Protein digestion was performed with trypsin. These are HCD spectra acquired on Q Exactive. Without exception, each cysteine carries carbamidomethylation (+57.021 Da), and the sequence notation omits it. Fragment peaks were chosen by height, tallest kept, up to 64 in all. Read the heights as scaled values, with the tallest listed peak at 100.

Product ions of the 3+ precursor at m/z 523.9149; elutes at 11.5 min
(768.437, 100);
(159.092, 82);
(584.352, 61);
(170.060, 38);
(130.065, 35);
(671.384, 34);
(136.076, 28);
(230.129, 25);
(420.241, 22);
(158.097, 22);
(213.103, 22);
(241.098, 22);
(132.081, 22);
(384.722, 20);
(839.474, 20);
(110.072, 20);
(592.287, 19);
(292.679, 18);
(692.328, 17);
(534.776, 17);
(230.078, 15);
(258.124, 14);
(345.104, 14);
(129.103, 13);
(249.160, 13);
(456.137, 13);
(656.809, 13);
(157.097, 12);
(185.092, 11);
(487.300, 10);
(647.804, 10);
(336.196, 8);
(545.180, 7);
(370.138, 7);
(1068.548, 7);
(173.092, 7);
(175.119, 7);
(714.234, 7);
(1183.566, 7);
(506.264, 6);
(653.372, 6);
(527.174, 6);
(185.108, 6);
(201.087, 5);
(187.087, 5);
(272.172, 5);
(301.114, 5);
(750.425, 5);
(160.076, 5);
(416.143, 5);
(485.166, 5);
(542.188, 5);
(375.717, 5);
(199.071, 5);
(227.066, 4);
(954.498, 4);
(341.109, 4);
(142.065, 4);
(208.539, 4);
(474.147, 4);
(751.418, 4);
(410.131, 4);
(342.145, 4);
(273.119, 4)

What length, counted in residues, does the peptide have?
A total of 15 residues.

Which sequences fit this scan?
1) WAEDGGDAPSPSKRP - high

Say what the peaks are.
272.172 -> y2 | 487.300 -> y4 | 584.352 -> y5 | 292.679 -> y5^2 | 671.384 -> y6 | 336.196 -> y6^2 | 768.437 -> y7 | 384.722 -> y7^2 | 839.474 -> y8 | 420.241 -> y8^2 | 954.498 -> y9 | 506.264 -> y10^2 | 1068.548 -> y11 | 534.776 -> y11^2 | 1183.566 -> y12 | 592.287 -> y12^2 | 656.809 -> y13^2 | 692.328 -> y14^2 | 258.124 -> b2 | 653.372 -> y6-18 | 750.425 -> y7-18 | 375.717 -> y7-18^2 | 647.804 -> y13-18^2 | 230.129 -> a2 | 157.097 -> int PS-28 | 173.092 -> int AE-28 | 185.092 -> int PS | 201.087 -> int AE | 230.078 -> int DGG | 301.114 -> int GGDA | 345.104 -> int DGGD | 159.092 -> immonium W

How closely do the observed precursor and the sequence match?
The calculated m/z equals 523.9146; accordingly, the error equals +0.6 ppm.

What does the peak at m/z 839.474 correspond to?
The annotation at m/z 839.474 is y8, which stands for the last 8 residues (APSPSKRP), charge 1+.

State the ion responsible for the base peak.
The ion observed at m/z 768.437 is y7. It represents the last 7 residues (PSPSKRP), charge 1+.